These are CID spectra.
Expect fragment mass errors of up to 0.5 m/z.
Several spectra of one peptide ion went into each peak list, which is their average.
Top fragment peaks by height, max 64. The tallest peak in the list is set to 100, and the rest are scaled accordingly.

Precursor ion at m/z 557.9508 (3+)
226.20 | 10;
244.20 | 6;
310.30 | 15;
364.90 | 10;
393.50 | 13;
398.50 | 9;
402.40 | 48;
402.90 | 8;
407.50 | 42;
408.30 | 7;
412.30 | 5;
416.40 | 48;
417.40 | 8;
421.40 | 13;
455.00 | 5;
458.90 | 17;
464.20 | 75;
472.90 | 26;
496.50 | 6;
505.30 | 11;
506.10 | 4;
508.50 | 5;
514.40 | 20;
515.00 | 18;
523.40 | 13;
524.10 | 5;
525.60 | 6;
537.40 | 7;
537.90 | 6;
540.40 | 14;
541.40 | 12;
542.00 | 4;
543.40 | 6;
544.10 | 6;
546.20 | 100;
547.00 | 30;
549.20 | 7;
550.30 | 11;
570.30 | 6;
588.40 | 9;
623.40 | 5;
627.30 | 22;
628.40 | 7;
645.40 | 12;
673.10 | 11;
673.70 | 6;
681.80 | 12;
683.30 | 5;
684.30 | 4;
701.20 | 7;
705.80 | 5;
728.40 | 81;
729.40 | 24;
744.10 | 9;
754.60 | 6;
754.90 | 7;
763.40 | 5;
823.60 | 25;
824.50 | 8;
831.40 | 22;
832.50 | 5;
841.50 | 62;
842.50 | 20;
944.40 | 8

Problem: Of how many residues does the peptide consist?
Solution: Its length is 14 residues.

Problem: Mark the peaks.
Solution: 310.30 y2 +YK, 728.40 y6, 364.90 y6²⁺, 841.50 y7 +L, 421.40 y7²⁺, 244.20 b2 +DK, 645.40 b6, 831.40 b7 +W, 416.40 b7²⁺, 944.40 b8 +L, 472.90 b8²⁺, 523.40 b9²⁺ +T, 681.80 b12²⁺ +AFV, 763.40 b13²⁺ +Y, 505.30 y8-H2O²⁺, 226.20 b2-H2O, 407.50 b7-H2O²⁺, 673.10 b12-H2O²⁺, 464.20 b8-H2O²⁺ or b8-NH3²⁺, 514.40 y8²⁺ or b9-H2O²⁺, 627.30 y5 or b6-H2O, 729.40 y6 iso1, 832.50 b7 iso1, 842.50 y7 iso1

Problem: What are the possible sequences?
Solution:
- DKEGNTWLTAFVYK (firm)

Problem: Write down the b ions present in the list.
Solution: b2, b6, b7, b8, b9, b12 and b13.

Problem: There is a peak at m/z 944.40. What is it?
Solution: The signal at m/z 944.40 corresponds to b8, namely the first 8 residues (DKEGNTWL), charge 1+.

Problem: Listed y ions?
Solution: y2, y6 and y7.

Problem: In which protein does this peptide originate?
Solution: Ovostatin (P20740), residues 1040 to 1053.